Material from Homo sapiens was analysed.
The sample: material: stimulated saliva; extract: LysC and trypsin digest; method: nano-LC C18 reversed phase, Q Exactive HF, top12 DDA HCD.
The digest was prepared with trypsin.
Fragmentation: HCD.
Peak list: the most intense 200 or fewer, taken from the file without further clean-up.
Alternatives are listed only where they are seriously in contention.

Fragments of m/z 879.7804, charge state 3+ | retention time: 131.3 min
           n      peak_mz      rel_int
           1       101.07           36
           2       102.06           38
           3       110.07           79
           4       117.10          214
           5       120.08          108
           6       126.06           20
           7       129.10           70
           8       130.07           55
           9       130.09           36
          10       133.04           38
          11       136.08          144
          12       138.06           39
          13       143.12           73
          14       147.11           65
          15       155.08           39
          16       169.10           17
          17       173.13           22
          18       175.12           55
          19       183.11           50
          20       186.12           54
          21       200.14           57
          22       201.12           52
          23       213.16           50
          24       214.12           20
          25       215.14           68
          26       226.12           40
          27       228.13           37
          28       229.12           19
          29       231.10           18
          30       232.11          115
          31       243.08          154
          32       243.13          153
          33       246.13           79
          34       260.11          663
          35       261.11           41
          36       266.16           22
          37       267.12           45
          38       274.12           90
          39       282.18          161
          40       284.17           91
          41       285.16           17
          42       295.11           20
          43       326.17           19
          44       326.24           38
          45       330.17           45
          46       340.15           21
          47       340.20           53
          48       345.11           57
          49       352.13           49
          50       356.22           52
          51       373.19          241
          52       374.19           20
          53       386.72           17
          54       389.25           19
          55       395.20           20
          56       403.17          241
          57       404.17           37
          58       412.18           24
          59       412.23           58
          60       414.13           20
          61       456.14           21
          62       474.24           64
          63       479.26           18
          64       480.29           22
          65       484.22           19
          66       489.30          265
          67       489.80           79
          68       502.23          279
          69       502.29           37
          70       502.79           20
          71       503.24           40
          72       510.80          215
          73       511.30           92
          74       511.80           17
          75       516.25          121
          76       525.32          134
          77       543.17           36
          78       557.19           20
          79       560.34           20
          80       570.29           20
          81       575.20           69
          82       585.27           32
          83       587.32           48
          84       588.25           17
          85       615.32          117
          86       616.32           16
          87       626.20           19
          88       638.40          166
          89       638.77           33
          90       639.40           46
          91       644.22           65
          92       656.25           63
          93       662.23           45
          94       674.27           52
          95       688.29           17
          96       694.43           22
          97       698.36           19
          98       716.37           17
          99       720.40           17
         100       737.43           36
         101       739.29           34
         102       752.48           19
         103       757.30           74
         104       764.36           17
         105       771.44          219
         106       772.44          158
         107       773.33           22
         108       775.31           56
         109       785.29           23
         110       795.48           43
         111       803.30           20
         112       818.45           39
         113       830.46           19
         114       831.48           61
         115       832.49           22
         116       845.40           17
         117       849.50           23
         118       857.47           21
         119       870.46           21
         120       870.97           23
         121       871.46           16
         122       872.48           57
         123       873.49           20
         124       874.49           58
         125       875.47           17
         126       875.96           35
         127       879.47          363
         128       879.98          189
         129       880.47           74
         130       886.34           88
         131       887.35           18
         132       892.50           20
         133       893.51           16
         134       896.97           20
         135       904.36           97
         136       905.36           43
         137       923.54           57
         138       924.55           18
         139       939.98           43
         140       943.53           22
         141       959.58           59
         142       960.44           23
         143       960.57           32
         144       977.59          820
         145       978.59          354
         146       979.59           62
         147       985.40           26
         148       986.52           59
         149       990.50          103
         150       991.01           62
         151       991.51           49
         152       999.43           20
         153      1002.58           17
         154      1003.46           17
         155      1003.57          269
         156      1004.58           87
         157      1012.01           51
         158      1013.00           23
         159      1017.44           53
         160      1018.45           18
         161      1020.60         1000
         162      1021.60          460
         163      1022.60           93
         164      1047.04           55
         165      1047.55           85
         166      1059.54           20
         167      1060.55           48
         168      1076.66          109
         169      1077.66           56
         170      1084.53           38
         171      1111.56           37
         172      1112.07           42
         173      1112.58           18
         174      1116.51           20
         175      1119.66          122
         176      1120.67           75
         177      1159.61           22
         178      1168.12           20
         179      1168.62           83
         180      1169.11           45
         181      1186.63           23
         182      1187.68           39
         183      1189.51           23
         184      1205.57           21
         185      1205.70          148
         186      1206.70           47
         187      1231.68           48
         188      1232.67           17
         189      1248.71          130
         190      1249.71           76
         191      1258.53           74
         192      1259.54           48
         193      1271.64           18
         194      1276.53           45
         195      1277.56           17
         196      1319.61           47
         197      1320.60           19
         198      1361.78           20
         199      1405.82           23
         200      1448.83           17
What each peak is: 101.07 [Imm-Q]; 102.06 [Imm-E]; 110.07 [Imm-H]; 129.10 [y1-H2O]; 130.09 [y1-NH3]; 133.04 [Imm-C(cam)]; 147.11 [y1]; 155.08 [internal PG]; 173.13 [internal SI-CO]; 183.11 [internal SI-H2O]; 201.12 [internal SI]; 215.14 [internal IT]; 226.12 [internal PGA]; 229.12 [internal EV]; 231.10 [internal TE]; 232.11 [a2]; 243.13 [internal LE]; 246.13 [internal C(+57.02)L-CO]; 260.11 [b2]; 261.11 [b2 13C]; 266.16 [y2-H2O]; 274.12 [internal C(+57.02)L]; 284.17 [y2]; 326.17 [internal EVP]; 330.17 [internal SIE]; 345.11 [internal DGGD]; 356.22 [internal LEI]; 373.19 [b3]; 374.19 [b3 13C]; 395.20 [y3-NH3]; 403.17 [internal C(+57.02)LE]; 404.17 [internal C(+57.02)LE 13C]; 412.23 [y3]; 474.24 [a4]; 484.22 [b4-H2O]; 502.23 [b4]; 502.29 [y9-NH3²⁺]; 502.79 [y9-NH3²⁺ 13C]; 503.24 [b4 13C]; 510.80 [y9²⁺]; 511.30 [y9²⁺ 13C]; 511.80 [y9²⁺ 13C2]; 516.25 [internal C(+57.02)LEI]; 525.32 [y4]; 560.34 [y10²⁺]; 587.32 [a5]; 615.32 [b5]; 616.32 [b5 13C]; 638.40 [y5]; 639.40 [y5 13C]; 698.36 [b6-H2O]; 716.37 [b6]; 795.48 [y6]; 845.40 [b7]; 849.50 [y7-NH3]; 896.97 [y17²⁺]; 923.54 [y8]; 924.55 [y8 13C]; 960.44 [b8]; 1003.57 [y9-NH3]; 1004.58 [y9-NH3 13C]; 1012.01 [y19²⁺]; 1020.60 [y9]; 1021.60 [y9 13C]; 1022.60 [y9 13C2]; 1059.54 [y20-H2O²⁺]; 1119.66 [y10]; 1120.67 [y10 13C]; 1189.51 [b11]; 1231.68 [y11-NH3]; 1232.67 [y11-NH3 13C]; 1248.71 [y11]; 1249.71 [y11 13C]; 1258.53 [b12-H2O]; 1259.54 [b12-H2O 13C]; 1276.53 [b12]; 1361.78 [y12]; 1448.83 [y13]
Assignment: VC(+57.02)LEITEDGGDSIEVPGAR(+0.98)ILQHK [0.98]
Modifications: carbamidomethylation on C2 and citrullination on R19
Formula: C112H185N31O40S
Theoretical neutral mass: 2636.3116 Da
Error: +3.0 ppm
Bonds covered: 19 of 23
Source protein: Serpin B5 (SERPINB5, P36952)
Protein positions: 322-345
Protein's organism: Homo sapiens
Precursor neutral mass: 2636.319 Da